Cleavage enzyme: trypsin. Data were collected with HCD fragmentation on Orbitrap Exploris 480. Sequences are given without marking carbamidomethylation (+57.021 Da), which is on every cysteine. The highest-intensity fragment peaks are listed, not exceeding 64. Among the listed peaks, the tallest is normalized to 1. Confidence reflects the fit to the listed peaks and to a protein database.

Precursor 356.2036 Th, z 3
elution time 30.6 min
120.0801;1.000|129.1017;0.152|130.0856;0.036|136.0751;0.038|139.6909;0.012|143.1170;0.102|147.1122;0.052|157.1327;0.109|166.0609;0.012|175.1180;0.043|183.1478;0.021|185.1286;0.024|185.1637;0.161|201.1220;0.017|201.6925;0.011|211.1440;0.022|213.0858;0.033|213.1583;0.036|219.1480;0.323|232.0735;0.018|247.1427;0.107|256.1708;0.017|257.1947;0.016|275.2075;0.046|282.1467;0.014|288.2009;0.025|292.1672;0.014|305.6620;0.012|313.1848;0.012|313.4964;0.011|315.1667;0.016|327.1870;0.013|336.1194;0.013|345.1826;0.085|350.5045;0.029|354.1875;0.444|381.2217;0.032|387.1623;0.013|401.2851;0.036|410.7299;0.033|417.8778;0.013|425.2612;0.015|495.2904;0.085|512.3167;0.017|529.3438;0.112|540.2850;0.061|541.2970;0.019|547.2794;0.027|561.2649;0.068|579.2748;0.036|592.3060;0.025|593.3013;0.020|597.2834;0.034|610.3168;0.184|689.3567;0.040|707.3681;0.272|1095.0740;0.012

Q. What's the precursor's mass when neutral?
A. From (m/z − 1.00728) × 3 we get 1065.589 Da.

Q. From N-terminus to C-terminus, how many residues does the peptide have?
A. It has 9 residues.

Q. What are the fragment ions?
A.
- y1+, 147.1122
- y2+, 275.2075
- y4+, 495.2904
- y5+, 610.3168
- y5++, 305.6620
- y6+, 707.3681
- y6++, 354.1875
- y7++, 410.7299
- b2+, 247.1427
- y1-H2O+, 129.1017
- y1-NH3+, 130.0856
- y2-H2O+, 257.1947
- a2+, 219.1480
- LP-CO internal, 183.1478
- VL-CO internal, 185.1637
- LP internal, 211.1440
- PN[Deamidated] internal, 213.0858
- VL internal, 213.1583
- N[Deamidated]GY internal, 336.1194
- PN[Deamidated]GYK internal, 561.2649
- immonium F, 120.0801
- immonium Y, 136.0751

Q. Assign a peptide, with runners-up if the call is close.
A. FVLPN[Deamidated]GYKK
Conf.: very high, 99%

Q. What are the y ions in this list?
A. y1, y2, y4, y5, y6 and y7.

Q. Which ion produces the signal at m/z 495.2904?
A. At m/z 495.2904: y4+, corresponding to the last 4 residues (GYKK), charge 1+.